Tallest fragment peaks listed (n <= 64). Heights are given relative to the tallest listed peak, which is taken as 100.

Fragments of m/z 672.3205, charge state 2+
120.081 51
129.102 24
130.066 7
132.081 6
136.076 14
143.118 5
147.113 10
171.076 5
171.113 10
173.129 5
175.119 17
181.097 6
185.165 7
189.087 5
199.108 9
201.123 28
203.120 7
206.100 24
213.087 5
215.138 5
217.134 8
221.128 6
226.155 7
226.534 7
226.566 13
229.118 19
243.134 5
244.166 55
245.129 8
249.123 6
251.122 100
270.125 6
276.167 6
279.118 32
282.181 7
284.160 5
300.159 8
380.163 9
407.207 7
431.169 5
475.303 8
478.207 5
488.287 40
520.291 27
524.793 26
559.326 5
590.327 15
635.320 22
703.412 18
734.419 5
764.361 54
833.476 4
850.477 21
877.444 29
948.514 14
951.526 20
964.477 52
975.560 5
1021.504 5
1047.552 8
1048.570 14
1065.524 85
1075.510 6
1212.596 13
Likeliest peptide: MFTSIEDLMTR
Posterior probability: 0.99
Modifications: none
Molecular formula: C57H94N14O19S2
Calculated mass: 1342.6261 Da
Share of listed intensity explained: 55%
Bonds covered: 10 of 10
Source protein: DNA polymerase III PolC-type (polC, H9UEM6)
Order taken from the database: none
Annotation: [(251.122, "a2"), (1065.524, "y9"), (764.361, "y6"), (964.477, "y8"), (120.081, "imm. F"), (279.118, "b2"), (877.444, "y7"), (201.123, "int SI"), (520.291, "y4"), (635.320, "y5"), (229.118, "int DL"), (175.119, "y1"), (1212.596, "y10"), (380.163, "b3"), (407.207, "y3"), (221.128, "int FT-CO"), (249.123, "int FT"), (276.167, "y2"), (173.129, "int SI-CO"), (215.138, "int IE-CO"), (171.076, "int TS-H2O"), (189.087, "int TS"), (243.134, "int IE")]

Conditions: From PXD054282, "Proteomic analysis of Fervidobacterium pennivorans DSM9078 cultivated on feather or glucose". The sample was sourced from Fervidobacterium pennivorans DSM 9078. Experimental condition: strain: DSM 9078; genome: CP003260. Protein digestion was performed with trypsin. The instrument used was Orbitrap Exploris 480.